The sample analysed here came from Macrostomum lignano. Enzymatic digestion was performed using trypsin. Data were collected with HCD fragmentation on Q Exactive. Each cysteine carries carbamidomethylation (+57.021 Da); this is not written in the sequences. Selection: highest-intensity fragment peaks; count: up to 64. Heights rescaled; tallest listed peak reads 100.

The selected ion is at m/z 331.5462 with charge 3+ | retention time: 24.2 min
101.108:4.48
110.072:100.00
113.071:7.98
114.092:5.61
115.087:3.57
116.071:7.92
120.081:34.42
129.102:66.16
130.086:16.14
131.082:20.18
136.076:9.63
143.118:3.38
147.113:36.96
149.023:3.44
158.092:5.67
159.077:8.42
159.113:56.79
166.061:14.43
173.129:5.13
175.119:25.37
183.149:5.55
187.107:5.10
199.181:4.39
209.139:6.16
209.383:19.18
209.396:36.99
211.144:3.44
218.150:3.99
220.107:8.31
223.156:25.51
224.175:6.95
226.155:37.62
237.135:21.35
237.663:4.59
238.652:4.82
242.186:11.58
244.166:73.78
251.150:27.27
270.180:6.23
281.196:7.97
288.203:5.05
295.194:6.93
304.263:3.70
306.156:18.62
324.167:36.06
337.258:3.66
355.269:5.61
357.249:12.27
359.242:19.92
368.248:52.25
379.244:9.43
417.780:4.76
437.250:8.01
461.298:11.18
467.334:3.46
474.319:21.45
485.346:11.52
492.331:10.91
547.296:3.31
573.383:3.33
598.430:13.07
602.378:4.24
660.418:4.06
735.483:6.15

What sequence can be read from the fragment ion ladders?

Precursor record: m/z 331.5462 | charge 3+ | neutral mass 991.617 Da.

The y ions, taken from the C-terminus, build up from water plus a proton (19.018):
y1 147.113: +128.095 = K
y2 244.166: +97.053 = P
y3 357.249: +113.083 = L/I
y4 485.346: +128.097 = K
y5 598.430: +113.084 = L/I
y6 735.483: +137.053 = H
Spacing between the final y ion and MH+: 257.14 = a gap (could be E + K, or R + T, in either order)

These steps get as far as [257.14]HLKLPK, leaving the gaps open. L is written for L/I.

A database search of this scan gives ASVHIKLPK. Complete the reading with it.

The gap of 257.14 is ASV, calculated 257.138.
Whole peptide: calculated 991.618 Da, measured 991.617.

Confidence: almost certain, 99%
Fragment assignments:
y1 147.113
y2 244.166
y3 357.249
y4 485.346
y5 598.430
y6 735.483
y6 2+ 368.248
y7 2+ 417.780
y8 2+ 461.298
b2 159.077
y1-H2O 129.102
y1-NH3 130.086
y2-H2O 226.155
y4-H2O 467.334
a2 131.082
int(SVH-H2O) 306.156
int(SVH) 324.167
int(IKL) 355.269
int(HIK) 379.244
int(SVHI) 437.250
int(HIKL) 492.331
immonium K 101.108
immonium H 110.072